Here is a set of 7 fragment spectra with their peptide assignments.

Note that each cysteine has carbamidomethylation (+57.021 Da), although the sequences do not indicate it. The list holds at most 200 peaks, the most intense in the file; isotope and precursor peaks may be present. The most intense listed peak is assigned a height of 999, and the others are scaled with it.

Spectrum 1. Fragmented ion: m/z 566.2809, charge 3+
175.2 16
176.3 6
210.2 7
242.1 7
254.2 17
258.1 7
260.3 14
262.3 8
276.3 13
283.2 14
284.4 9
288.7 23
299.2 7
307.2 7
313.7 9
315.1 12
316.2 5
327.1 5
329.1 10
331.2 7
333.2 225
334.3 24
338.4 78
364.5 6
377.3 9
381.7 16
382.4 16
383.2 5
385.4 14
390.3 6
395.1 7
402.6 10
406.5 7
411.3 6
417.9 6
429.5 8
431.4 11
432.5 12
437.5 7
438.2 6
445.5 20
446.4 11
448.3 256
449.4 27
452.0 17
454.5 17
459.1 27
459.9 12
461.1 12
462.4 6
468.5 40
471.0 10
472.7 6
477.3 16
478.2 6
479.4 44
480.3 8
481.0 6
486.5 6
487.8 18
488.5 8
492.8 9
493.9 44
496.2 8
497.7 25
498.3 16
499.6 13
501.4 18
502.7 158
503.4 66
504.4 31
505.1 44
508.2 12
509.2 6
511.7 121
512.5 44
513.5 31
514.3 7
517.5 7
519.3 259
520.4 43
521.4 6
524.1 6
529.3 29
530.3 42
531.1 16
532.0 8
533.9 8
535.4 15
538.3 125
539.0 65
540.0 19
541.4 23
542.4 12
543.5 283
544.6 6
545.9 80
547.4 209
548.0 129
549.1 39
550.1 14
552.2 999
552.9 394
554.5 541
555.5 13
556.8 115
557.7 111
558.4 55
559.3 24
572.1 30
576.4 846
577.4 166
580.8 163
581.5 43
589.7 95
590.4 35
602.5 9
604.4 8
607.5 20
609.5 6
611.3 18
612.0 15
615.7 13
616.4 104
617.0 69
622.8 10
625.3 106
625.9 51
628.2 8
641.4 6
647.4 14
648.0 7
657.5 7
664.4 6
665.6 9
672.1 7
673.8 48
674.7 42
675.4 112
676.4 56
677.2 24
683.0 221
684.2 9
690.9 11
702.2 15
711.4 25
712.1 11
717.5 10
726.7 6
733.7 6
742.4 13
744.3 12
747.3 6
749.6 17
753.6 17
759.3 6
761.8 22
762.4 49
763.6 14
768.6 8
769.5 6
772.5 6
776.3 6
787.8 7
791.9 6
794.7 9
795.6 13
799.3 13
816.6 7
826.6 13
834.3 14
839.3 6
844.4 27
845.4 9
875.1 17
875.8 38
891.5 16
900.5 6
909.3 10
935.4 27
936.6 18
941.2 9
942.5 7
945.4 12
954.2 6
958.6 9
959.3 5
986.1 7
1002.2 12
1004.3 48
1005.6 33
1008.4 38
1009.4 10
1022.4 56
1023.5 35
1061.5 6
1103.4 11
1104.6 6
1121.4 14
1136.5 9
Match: YYHVITGTSVGADGTR - 0.99
Fragment annotation: [(552.2, "b10-H2O(2+)"), (576.4, "y6"), (519.3, "y5"), (448.3, "y4"), (333.2, "y3"), (683.0, "b13(2+)"), (577.4, "y6 M+1"), (580.8, "b11-H2O(2+)"), (511.7, "b9(2+) or y11(2+)"), (675.4, "y7"), (625.3, "b12(2+)"), (616.4, "b12-H2O(2+)"), (589.7, "b11(2+)"), (558.4, "y6-H2O"), (762.4, "y8"), (520.4, "y5 M+1"), (468.5, "b8(2+)"), (449.4, "y4 M+1"), (711.4, "b14(2+)"), (288.7, "y6(2+)")]

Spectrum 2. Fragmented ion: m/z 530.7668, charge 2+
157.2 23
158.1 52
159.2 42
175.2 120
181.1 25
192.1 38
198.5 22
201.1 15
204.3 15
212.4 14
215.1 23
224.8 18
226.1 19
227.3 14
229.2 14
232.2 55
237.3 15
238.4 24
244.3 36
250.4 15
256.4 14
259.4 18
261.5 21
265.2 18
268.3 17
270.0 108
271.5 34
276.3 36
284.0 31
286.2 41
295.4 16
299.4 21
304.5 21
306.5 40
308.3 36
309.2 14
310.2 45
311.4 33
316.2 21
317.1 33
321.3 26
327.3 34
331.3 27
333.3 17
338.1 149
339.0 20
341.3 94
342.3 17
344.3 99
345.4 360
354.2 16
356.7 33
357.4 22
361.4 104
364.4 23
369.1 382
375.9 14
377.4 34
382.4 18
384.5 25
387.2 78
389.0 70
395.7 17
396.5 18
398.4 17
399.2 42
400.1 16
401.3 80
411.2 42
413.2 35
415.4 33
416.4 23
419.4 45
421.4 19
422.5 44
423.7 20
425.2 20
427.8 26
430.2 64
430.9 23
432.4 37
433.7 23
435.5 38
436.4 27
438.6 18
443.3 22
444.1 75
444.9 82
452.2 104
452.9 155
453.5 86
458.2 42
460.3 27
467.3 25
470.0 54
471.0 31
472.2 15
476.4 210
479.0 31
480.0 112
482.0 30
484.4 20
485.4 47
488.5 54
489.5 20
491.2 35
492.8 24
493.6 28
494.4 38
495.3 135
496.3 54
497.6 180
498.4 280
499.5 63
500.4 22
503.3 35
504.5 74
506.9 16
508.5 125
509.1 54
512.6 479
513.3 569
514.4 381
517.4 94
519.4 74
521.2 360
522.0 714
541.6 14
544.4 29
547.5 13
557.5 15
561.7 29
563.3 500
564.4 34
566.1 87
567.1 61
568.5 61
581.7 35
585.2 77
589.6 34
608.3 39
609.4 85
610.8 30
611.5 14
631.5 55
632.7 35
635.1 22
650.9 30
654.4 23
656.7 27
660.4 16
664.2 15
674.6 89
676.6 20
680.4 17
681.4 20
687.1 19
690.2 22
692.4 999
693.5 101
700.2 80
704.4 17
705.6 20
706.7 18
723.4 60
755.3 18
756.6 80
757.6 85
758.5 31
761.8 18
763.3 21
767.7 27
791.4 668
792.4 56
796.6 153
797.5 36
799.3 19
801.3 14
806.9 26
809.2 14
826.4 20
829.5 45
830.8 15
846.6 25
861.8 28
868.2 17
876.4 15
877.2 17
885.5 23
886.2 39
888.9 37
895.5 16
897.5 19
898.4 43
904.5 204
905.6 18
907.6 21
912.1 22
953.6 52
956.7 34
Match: GVLVESDEGR - 0.99
Fragment annotation: [(692.4, "y6"), (522.0, "precursor-H2O(2+)"), (791.4, "y7"), (563.3, "y5"), (369.1, "b4"), (498.4, "b5"), (476.4, "y4"), (904.5, "y8"), (452.9, "y8(2+)"), (175.2, "y1"), (361.4, "y3"), (693.5, "y6 M+1"), (344.3, "y3-NH3"), (341.3, "a4"), (499.5, "b5 M+1"), (792.4, "y7 M+1"), (232.2, "y2"), (829.5, "b8"), (564.4, "y5 M+1"), (905.6, "y8 M+1")]

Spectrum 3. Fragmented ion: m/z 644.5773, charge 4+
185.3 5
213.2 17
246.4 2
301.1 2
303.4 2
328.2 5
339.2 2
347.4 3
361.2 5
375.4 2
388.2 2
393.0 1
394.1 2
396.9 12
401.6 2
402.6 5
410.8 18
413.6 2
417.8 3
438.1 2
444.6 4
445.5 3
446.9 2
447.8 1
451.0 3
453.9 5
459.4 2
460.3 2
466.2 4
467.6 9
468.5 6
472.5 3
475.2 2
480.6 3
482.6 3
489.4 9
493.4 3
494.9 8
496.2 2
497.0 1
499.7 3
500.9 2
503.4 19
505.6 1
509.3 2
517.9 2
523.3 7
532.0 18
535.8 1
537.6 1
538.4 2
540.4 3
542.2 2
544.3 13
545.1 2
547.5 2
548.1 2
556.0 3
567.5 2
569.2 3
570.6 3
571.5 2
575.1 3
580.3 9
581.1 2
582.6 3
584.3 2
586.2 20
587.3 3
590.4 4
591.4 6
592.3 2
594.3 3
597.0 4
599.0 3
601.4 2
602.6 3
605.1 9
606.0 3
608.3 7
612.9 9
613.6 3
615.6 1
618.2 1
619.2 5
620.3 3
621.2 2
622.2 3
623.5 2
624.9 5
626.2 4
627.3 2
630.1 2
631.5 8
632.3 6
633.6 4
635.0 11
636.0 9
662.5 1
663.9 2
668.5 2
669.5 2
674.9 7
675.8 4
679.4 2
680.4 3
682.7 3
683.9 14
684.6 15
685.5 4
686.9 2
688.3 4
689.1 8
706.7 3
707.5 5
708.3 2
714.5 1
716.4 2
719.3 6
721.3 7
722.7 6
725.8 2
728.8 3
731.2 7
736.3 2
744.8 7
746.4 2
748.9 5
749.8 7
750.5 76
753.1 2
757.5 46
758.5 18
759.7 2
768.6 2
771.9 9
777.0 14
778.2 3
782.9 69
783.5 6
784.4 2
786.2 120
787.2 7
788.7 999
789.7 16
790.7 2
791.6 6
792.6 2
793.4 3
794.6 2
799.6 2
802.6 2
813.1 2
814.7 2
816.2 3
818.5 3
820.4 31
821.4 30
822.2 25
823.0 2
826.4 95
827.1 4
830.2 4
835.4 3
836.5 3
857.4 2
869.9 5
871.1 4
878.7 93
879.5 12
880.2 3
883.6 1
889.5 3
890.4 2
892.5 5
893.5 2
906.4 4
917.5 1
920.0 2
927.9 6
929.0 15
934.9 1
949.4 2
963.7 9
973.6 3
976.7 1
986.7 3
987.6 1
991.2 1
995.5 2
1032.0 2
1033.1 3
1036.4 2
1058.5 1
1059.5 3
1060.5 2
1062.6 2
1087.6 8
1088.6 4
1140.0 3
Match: VLDGQHAVNAGFAAHPTAVNTEEVK - 0.99
Fragment annotation: [(788.7, "y23(3+)"), (786.2, "y15(2+)"), (826.4, "y24(3+)"), (878.7, "y17(2+)"), (757.5, "y14(2+)"), (820.4, "b8"), (586.2, "y17(3+)")]

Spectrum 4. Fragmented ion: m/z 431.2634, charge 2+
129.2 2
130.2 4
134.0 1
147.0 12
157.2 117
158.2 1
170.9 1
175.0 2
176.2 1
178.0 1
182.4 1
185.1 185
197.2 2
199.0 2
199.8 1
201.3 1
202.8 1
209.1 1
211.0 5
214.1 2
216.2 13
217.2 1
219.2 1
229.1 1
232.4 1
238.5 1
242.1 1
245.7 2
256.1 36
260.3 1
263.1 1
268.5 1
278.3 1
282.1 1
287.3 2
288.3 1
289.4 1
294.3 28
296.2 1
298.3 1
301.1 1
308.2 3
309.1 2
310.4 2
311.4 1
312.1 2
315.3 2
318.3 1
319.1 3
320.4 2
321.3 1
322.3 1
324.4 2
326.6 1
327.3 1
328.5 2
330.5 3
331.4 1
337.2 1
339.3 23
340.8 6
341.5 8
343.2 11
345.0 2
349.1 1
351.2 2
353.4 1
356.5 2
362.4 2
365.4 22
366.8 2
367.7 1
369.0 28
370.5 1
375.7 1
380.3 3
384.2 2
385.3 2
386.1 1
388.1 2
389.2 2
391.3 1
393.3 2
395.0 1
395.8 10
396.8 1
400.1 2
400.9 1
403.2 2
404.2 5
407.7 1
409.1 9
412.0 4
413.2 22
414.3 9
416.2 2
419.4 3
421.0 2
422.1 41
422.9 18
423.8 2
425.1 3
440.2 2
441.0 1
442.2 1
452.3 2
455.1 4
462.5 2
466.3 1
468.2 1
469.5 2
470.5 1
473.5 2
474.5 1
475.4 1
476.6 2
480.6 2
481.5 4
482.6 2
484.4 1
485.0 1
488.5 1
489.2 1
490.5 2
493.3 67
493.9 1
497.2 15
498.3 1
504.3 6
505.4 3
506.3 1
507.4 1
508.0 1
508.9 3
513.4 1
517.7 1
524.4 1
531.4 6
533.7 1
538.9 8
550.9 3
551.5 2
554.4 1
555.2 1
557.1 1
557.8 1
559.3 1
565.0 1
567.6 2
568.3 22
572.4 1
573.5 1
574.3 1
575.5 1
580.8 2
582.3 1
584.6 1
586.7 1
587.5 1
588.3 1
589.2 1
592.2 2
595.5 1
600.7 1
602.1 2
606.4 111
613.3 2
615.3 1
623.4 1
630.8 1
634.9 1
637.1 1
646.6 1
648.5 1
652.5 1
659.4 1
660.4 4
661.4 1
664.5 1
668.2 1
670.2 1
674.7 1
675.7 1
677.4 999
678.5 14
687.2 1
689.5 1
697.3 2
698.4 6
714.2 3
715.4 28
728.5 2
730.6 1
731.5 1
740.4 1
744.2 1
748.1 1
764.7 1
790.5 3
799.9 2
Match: AIAIQAFK - 0.99
Fragment annotation: [(677.4, "y6"), (185.1, "b2"), (157.2, "a2"), (606.4, "y5"), (493.3, "y4"), (422.1, "precursor-H2O(2+)"), (256.1, "b3"), (715.4, "b7"), (294.3, "y2"), (339.3, "y6(2+)"), (568.3, "b6"), (678.5, "y6 M+1")]

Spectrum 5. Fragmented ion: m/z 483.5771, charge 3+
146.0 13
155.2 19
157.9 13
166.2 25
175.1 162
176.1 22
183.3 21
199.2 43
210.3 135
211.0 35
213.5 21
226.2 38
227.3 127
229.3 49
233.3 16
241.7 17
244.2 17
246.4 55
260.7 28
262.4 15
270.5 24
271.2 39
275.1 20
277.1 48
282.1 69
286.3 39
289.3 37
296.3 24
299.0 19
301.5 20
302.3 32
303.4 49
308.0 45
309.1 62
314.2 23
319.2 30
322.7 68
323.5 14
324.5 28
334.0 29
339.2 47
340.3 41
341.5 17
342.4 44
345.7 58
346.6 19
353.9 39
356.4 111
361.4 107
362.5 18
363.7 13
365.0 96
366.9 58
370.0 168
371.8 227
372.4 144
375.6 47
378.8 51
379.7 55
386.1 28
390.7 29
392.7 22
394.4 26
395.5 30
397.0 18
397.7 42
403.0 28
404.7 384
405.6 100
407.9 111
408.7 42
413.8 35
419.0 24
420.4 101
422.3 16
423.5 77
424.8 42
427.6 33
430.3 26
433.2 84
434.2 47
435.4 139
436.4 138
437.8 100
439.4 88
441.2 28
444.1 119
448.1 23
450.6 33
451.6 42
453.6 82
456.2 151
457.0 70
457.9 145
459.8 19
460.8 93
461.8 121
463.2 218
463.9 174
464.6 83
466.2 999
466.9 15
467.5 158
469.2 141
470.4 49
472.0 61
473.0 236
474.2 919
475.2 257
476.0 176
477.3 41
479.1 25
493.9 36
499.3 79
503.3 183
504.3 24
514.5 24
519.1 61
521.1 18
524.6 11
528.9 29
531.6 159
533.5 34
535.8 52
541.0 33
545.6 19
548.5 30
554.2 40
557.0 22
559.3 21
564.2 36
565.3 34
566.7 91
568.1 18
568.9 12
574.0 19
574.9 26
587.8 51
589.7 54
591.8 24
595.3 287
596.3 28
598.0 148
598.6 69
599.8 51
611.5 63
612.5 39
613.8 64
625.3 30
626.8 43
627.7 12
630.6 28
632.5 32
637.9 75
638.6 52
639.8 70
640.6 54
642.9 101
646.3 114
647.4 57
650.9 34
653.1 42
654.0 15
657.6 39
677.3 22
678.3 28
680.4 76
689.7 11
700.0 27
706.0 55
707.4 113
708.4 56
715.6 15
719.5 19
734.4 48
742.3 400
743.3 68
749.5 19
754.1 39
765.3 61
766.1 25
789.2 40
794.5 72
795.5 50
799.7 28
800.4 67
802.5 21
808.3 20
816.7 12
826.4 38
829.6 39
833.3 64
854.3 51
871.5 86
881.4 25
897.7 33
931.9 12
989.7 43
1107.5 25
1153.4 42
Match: QVPGVPEFEYQR - 0.99
Fragment annotation: [(466.2, "y3"), (742.3, "y5"), (595.3, "y4"), (371.8, "y5(2+)"), (463.2, "b5-H2O"), (175.1, "y1"), (707.4, "b7"), (871.5, "y6"), (743.3, "y5 M+1"), (708.4, "b7 M+1"), (596.3, "y4 M+1")]

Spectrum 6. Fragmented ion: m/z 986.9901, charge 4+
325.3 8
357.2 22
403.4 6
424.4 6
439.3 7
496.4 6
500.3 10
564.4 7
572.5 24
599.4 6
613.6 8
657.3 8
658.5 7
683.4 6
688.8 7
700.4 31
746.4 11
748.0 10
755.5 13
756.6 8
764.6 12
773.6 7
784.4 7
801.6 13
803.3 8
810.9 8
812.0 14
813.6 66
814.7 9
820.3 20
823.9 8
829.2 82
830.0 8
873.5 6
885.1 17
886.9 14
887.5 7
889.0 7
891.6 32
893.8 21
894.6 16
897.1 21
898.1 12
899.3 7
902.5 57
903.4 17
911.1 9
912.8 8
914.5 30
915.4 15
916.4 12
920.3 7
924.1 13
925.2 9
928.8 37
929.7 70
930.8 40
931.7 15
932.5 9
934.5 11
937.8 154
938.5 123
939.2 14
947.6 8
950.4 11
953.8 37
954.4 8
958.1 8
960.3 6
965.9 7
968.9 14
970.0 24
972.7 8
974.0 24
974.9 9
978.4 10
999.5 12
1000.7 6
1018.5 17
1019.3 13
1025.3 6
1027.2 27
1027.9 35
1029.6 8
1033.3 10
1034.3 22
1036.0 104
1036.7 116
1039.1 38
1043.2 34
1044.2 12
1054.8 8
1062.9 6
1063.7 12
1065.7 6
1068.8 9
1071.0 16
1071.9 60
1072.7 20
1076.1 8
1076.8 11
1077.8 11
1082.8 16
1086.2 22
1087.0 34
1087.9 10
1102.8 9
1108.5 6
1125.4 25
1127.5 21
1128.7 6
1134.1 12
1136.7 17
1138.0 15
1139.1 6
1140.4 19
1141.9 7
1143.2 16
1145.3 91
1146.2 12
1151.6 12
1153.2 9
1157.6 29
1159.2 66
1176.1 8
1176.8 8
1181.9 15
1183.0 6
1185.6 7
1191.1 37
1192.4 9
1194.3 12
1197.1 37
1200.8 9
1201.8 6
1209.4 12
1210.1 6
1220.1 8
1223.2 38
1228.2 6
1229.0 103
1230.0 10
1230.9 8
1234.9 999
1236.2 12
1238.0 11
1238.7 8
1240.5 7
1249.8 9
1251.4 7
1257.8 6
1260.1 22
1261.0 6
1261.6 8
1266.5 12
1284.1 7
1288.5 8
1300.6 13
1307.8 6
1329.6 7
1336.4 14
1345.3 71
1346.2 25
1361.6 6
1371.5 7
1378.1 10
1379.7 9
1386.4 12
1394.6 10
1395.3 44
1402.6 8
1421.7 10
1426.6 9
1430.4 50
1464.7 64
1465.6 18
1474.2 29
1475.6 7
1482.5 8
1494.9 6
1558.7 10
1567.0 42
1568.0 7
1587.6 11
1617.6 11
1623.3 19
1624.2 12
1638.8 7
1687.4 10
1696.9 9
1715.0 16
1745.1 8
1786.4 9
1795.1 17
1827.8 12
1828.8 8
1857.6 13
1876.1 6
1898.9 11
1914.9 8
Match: QASEICGGKPVWLTEFAPLSEDDSAVASWIQTNIPK - 0.99
Fragment annotation: [(1234.9, "b34(3+)"), (937.8, "b17(2+)"), (1036.0, "y19(2+)"), (1145.3, "y21(2+)"), (829.2, "b15(2+)"), (1345.3, "b25(2+)"), (813.6, "y7"), (1464.7, "b28-H2O(2+)"), (1071.9, "y20(2+)"), (902.5, "b16(2+)"), (1430.4, "b27(2+)"), (1567.0, "b29(2+)"), (1043.2, "b19(2+)"), (700.4, "y6"), (914.5, "b9-NH3"), (1157.6, "y10"), (572.5, "y5"), (357.2, "y3"), (1260.1, "y23(2+)"), (1127.5, "b11"), (915.4, "b9-NH3 M+1"), (814.7, "y7 M+1"), (1128.7, "b11 M+1")]

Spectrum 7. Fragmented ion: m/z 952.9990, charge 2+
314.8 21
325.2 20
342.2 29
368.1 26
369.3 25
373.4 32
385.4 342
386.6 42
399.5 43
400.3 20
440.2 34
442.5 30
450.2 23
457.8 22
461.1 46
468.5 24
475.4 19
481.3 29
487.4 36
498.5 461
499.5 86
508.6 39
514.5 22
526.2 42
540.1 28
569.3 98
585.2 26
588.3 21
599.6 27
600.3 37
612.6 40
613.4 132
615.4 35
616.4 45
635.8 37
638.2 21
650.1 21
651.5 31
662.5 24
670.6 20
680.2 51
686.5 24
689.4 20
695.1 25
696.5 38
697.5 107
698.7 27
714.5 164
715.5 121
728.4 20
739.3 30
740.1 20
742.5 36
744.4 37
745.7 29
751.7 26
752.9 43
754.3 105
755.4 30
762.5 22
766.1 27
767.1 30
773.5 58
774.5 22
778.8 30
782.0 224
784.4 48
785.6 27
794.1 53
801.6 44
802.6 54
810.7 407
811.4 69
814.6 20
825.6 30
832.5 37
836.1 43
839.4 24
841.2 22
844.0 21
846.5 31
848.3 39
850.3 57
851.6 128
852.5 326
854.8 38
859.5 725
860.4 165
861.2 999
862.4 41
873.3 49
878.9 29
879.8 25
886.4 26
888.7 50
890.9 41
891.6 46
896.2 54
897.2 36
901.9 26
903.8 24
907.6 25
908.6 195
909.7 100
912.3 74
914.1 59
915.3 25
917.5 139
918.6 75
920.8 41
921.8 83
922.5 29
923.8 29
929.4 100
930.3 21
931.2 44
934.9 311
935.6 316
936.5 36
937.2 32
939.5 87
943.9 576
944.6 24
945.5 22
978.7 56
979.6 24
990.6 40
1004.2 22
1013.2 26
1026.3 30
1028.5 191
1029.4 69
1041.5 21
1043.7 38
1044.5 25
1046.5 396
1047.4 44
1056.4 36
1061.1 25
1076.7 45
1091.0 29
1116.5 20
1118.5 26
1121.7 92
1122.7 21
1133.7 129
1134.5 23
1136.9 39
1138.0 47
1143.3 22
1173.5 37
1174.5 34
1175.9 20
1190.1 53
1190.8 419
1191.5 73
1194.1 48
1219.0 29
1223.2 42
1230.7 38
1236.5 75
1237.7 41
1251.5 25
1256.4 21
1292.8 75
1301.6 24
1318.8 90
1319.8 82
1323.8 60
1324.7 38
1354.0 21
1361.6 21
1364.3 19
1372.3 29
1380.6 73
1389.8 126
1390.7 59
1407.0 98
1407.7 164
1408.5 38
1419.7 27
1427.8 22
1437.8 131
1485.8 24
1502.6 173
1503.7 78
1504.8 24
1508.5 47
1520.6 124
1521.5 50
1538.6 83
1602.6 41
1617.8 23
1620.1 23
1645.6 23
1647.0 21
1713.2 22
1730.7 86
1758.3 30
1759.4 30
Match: LATGPFQGGQSFTDLPIR - 0.99
Fragment annotation: [(861.2, "y16(2+)"), (943.9, "precursor-H2O(2+)"), (498.5, "y4"), (1190.8, "y11"), (810.7, "y15(2+)"), (385.4, "y3"), (782.0, "y14(2+)"), (1502.6, "b15-H2O"), (1407.7, "b14"), (714.5, "y6"), (613.4, "y5"), (1133.7, "y10"), (1389.8, "b14-H2O"), (1520.6, "b15"), (697.5, "b7-H2O or y6-NH3"), (754.3, "b8-H2O"), (569.3, "b6-H2O"), (1318.8, "y12"), (939.5, "b10-H2O"), (499.5, "y4 M+1"), (1319.8, "y12 M+1"), (1292.8, "b13"), (1521.5, "b15 M+1"), (1076.7, "y9"), (386.6, "y3 M+1"), (1408.5, "b14 M+1"), (744.4, "a8"), (440.2, "b5"), (1617.8, "b16"), (1134.5, "y10 M+1"), (325.2, "b4-H2O")]

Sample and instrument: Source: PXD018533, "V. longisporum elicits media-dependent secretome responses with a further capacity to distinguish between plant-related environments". Sample origin: Verticillium longisporum. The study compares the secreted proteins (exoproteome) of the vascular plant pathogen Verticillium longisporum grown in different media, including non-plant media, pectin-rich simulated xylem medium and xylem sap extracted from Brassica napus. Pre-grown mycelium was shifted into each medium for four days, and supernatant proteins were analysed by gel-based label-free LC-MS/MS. Recorded for this sample: strain: Vl43; material: culture supernatant (exoproteome); medium: simulated xylem medium; time: 4 days in test medium after 4 days pre-culture. Protease used: trypsin. Fragment spectra were generated by CID and measured on LTQ Orbitrap Velos. MS2 resolution: low (0.5 m/z tolerance).